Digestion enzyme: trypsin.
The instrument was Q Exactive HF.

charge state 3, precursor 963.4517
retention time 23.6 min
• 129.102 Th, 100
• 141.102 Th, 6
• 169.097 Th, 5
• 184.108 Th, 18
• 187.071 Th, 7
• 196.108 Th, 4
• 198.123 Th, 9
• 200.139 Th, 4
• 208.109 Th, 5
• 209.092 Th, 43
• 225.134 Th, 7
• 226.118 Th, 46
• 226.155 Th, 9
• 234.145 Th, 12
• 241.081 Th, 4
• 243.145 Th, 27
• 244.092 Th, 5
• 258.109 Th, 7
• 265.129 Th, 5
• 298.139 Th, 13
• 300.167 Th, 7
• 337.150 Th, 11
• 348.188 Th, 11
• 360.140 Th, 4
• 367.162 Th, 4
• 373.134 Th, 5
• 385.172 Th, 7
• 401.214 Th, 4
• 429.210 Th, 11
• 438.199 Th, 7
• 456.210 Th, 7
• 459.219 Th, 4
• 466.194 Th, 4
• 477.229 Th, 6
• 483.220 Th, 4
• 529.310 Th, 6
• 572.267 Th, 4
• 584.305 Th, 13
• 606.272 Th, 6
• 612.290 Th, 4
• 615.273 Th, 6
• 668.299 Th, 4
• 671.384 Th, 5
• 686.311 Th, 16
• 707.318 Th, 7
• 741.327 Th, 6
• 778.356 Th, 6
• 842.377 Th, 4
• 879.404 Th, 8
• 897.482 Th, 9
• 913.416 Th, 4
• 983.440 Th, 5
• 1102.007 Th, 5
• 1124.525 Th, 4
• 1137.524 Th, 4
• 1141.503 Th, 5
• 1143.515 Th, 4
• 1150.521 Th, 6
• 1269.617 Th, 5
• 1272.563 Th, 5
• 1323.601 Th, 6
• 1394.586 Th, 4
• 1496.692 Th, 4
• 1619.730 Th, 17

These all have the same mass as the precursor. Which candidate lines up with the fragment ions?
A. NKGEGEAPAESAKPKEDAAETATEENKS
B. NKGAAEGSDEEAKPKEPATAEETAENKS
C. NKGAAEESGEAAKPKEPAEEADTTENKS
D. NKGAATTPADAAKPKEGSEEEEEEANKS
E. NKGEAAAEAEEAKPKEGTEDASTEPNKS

Choice A, NKGEGEAPAESAKPKEDAAETATEENKS. Totals of matched b and y ions: 19 for A, 8 for B, 6 for C, 5 for D and 6 for E.

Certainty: very strong, 99%
Peaks accounted for:
m/z 234.145: y2 +KS
m/z 348.188: y3 +N
m/z 477.229: y4 +E
m/z 606.272: y5 +E
m/z 707.318: y6 +T
m/z 778.356: y7 +A
m/z 879.404: y8 +T
m/z 1150.521: y11 +AAE
m/z 1394.586: y13 +ED
m/z 1619.730: y15 +PK
m/z 1323.601: y26(2+)
m/z 243.145: b2 +NK
m/z 300.167: b3 +G
m/z 429.210: b4 +E
m/z 615.273: b6 +GE
m/z 686.311: b7 +A
m/z 983.440: b10 +PAE
m/z 1141.503: b12 +SA
m/z 1269.617: b13 +K
m/z 459.219: y4-H2O
m/z 225.134: b2-H2O
m/z 226.118: b2-NH3
m/z 668.299: b7-H2O
m/z 483.220: b10-H2O(2+)
m/z 401.214: a4
m/z 244.092: internal GEG
m/z 258.109: internal GEA
m/z 298.139: internal EAP
m/z 360.140: internal TEE
m/z 373.134: internal EEN
m/z 385.172: internal PAES
m/z 456.210: internal PAESA
m/z 584.305: internal PAESAK